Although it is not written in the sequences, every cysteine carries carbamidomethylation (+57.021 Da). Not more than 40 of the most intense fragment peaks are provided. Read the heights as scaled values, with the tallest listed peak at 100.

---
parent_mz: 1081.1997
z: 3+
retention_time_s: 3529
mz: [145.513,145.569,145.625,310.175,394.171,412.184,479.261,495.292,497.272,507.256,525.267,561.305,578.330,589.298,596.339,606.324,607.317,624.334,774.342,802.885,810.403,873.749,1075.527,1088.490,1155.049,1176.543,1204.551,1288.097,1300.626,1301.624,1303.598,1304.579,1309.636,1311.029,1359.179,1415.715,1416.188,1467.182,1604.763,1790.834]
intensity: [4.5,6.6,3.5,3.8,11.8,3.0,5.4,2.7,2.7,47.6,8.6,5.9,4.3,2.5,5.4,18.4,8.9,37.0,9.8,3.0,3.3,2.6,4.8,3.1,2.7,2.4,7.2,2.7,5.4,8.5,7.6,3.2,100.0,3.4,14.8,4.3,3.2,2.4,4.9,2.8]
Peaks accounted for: y_2 +YK (310.175), y_6 (774.342), y_9 +SNL (1088.490), y_11 +NT (1303.598), y_14 +STI (1604.763), y_14 2+ (802.885), y_16 +SV (1790.834), y_23 2+ (1204.551), y_25 2+ +PL (1309.636), y_26 2+ +V (1359.179), y_27 2+ +L (1415.715), b_4 (412.184), b_5 +L (525.267), b_6 +V (624.334), y_25-H2O 2+ (1300.626), b_4-H2O (394.171), b_5-H2O (507.256), b_6-H2O (606.324), b_6-NH3 (607.317), a_5 (497.272), a_6 (596.339), parent-NH3 3+ (1075.527), PANLV internal (495.292)
Peptide call: EPANLVPLGESGSSLSVSTINTSNLPDHDYK, 0.90
Modified residues: none
Elemental formula: C139H221N37O52
Calculated monoisotopic mass: 3240.5786 Da
Cleavages seen: 10 of 30
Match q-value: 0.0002
Protein: U2 snRNP component ist3 (cwf29, O94290)
Species: Schizosaccharomyces pombe
Neutral mass: 3240.577 Da

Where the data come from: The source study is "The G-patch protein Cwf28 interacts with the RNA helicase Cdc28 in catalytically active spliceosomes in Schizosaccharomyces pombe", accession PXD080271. Sample organism: Schizosaccharomyces pombe. The sample: strain: h- cwf28-TAP::KanMX4; genotype: Cwf28 C-terminally TAP-tagged; material: tandem affinity purification eluate from cells; treatment: bait: Cwf28-TAP; medium: YE + 5S, 32 °C; extract: tandem affinity purification, tryptic digest. The protease used was trypsin. Measured on LTQ Orbitrap Elite (HCD).